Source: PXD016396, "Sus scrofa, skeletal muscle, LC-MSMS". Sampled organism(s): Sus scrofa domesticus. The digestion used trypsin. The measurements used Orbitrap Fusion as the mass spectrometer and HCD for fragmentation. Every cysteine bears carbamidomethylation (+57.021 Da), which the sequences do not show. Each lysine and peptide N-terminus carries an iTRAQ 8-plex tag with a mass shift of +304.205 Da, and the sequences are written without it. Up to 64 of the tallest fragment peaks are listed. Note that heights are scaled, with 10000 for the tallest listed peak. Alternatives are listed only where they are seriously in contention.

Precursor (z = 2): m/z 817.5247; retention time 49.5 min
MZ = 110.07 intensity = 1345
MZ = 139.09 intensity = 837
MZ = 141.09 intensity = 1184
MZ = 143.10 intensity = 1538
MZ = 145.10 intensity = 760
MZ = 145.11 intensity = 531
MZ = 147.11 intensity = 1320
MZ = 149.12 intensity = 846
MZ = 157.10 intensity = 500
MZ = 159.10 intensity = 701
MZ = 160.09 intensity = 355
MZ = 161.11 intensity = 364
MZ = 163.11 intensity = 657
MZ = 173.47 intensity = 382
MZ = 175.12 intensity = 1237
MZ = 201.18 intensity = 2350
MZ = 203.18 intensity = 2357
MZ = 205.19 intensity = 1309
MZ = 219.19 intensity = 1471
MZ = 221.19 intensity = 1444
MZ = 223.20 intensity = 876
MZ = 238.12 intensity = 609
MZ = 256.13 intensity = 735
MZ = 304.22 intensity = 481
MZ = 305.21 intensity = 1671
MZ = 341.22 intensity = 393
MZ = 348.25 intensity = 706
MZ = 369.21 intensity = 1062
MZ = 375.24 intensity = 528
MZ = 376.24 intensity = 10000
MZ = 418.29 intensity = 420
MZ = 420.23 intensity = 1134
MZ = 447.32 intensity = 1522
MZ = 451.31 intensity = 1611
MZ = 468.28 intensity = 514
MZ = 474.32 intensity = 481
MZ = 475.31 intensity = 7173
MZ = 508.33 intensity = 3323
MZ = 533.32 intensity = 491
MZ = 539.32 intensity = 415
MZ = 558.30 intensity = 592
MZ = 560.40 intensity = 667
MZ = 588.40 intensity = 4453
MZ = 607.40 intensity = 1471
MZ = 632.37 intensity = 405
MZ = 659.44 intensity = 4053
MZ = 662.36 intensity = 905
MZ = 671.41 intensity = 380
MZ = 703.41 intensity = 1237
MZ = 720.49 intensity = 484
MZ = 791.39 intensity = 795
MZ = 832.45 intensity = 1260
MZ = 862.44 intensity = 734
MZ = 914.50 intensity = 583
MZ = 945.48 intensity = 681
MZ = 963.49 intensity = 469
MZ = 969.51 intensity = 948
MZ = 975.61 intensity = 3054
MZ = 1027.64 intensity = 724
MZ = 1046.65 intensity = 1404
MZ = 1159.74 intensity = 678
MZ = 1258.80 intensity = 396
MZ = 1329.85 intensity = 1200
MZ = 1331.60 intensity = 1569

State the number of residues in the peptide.
Peptide length = 11 residues.

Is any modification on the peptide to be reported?
No modification to report.

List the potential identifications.
1. AVIAPSALVGK (99%)

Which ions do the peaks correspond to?
157.10: int. VG; 238.12: int. APS-H2O; 256.13: int. APS; 341.22: int. ALVG; 348.25: a1; 376.24: b1; 447.32: a2; 451.31: y1; 468.28: int. PSALV; 475.31: b2; 508.33: y2; 560.40: a3; 588.40: b3; 607.40: y3; 659.44: b4; 720.49: y4; 975.61: y7; 1027.64: b8; 1046.65: y8; 1159.74: y9; 1258.80: y10